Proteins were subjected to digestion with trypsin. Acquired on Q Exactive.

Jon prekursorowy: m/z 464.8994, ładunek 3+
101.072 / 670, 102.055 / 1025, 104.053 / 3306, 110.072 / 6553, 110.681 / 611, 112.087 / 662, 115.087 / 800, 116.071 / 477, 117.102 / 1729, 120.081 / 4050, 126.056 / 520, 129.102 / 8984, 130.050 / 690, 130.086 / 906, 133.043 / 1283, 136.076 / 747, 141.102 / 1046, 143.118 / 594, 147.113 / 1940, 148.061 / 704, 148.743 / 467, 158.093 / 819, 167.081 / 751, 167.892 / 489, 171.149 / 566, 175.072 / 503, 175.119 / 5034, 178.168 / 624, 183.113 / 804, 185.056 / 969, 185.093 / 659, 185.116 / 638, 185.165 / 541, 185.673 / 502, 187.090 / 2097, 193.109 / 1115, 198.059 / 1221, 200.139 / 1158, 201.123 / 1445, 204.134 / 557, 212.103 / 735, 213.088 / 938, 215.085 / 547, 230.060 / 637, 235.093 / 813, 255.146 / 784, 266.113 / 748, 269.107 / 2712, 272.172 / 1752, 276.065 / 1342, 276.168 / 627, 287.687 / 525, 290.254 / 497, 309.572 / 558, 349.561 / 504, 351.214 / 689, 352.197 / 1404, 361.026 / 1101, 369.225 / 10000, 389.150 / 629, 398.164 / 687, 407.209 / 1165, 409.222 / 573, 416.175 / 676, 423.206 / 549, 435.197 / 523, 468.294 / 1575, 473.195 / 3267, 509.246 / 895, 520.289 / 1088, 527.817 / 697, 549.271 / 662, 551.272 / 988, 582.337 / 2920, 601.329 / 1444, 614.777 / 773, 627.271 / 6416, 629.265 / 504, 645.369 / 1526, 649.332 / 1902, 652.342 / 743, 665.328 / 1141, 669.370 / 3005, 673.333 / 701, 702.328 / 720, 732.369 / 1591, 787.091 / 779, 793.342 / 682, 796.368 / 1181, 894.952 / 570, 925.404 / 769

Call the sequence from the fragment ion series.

The precursor has m/z 464.8994 and charge 3+, which gives a neutral mass of 1391.676 Da.

y ions: C-terminus first, starting mass water plus a proton (19.018):
y1 175.119: +156.101 = R
y2 272.172: +97.053 = P
y3 369.225: +97.053 = P
y4 468.294: +99.069 = V
y5 582.337: +114.043 = N
y6 669.370: +87.033 = S
Step from the last y ion to MH+: 723.31 = a gap that this step does not resolve

For the b series, read from the N-terminus and start from a proton (1.007):
b2 269.107: +268.100 = a gap that may be H + M (this step gives no order)
b3 416.175: +147.068 = F
b4 473.195: +57.020 = G
b6 627.271: +154.076 = a gap that may be G + P (this step gives no order)
b ion 925.404: +298.133 = a gap that this step does not resolve

Across the two ladders, b 627.271 to the complement of y 669.370: 97.05 = P

Together the steps give [268.100 Da]FG[154.076 Da]PSNVPPR, with each open stretch written as its mass.

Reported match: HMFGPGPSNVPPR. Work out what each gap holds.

268.100 = HM (calculated 268.099)
154.076 = PG (calculated 154.074)
Calculated mass 1391.677 Da; observed 1391.676 Da.

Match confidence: 0.99
Peaks accounted for: {"M immonium": 104.053, "H immonium": 110.072, "R-NH3 immonium": 112.087, "F immonium": 120.081, "y_1-NH3": 158.093, "internal PS-H2O": 167.081, "y_1": 175.119, "internal PS": 185.093, "y_3²⁺": 185.116, "internal GPG": 212.103, "y_2-NH3": 255.146, "b_2": 269.107, "y_2": 272.172, "y_3-H2O": 351.214, "y_3-NH3": 352.197, "y_3": 369.225, "b_3-H2O": 398.164, "b_3": 416.175, "y_4": 468.294, "b_4": 473.195, "y_5": 582.337, "b_6": 627.271, "y_6-NH3": 652.342, "y_6": 669.370, "b_8-H2O": 793.342, "b_9": 925.404}